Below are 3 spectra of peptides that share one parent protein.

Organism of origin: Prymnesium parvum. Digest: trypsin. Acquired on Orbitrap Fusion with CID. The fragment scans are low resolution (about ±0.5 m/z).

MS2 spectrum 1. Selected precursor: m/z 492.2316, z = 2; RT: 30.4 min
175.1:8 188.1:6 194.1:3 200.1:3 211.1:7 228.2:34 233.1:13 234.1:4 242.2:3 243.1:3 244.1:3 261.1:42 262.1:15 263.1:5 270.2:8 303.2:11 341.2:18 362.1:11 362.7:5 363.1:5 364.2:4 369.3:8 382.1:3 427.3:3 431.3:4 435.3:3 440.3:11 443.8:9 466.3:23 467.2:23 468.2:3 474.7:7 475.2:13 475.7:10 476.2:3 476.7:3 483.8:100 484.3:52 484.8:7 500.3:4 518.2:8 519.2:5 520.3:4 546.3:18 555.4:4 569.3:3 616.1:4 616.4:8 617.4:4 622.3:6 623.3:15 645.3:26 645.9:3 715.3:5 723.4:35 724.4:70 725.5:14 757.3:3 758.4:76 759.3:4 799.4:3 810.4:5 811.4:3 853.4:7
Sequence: METGVYQR, near certain
Fragment assignments: y1 = 175.1, a2 = 233.1, b2 = 261.1, y2 = 303.2, b3 = 362.1, y3 = 466.3, b5-H2O = 500.3, b5 = 518.2, y5 = 622.3, y6 = 723.4

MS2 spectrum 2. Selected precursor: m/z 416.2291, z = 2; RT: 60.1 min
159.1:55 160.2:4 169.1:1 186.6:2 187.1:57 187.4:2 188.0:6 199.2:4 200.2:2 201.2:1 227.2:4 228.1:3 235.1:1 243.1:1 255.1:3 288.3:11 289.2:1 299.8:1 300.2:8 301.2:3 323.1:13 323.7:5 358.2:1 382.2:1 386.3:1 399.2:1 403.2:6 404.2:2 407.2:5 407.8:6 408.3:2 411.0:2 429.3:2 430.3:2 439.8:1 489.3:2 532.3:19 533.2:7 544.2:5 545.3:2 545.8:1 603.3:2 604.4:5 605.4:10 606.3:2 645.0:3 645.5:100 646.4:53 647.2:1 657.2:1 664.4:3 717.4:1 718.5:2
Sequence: SVLEDLR, near certain
Fragment assignments: a2 = 159.1, b2 = 187.1, y2 = 288.3, b3 = 300.2, y5²⁺ = 323.1, y3 = 403.2, p-H2O²⁺ = 407.2, b4 = 429.3, y4 = 532.3, y4+i = 533.2, b5 = 544.2, b5+i = 545.3, y5 = 645.5, y5+i = 646.4

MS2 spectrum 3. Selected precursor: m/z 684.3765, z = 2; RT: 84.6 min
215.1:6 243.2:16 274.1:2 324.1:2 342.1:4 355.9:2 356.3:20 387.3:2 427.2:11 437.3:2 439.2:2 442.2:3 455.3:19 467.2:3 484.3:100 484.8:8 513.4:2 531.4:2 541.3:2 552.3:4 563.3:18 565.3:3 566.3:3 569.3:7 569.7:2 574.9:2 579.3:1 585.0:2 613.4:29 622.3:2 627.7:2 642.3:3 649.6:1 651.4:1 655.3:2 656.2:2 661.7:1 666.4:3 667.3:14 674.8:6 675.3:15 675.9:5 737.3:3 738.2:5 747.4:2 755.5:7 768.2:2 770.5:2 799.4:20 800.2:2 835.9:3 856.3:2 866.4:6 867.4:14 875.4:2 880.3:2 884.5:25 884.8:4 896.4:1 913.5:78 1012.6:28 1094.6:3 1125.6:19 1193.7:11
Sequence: LELVNDAEPLVR, near certain
Fragment assignments: a2 = 215.1, b2 = 243.2, y2 = 274.1, b3 = 356.3, y3 = 387.3, a4 = 427.2, b4 = 455.3, y4 = 484.3, a5 = 541.3, b5-NH3 = 552.3, y10²⁺ = 563.3, b5 = 569.3, y5 = 613.4, b6-NH3 = 667.3, p-H2O²⁺ = 675.3, b7-H2O = 737.3, b7 = 755.5, y7 = 799.4, b8-H2O = 866.4, b8-NH3 = 867.4, b8 = 884.5, y8 = 913.5, y9 = 1012.6, b10 = 1094.6, y10 = 1125.6, b11 = 1193.7

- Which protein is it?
  glutamate--tRNA ligase (AB1Y20_009695, A0AB34K5V5).

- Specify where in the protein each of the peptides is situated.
  SVLEDLR (105-111), METGVYQR (136-143), LELVNDAEPLVR (418-429).

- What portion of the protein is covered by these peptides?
  5%, that is 27 of 556 residues.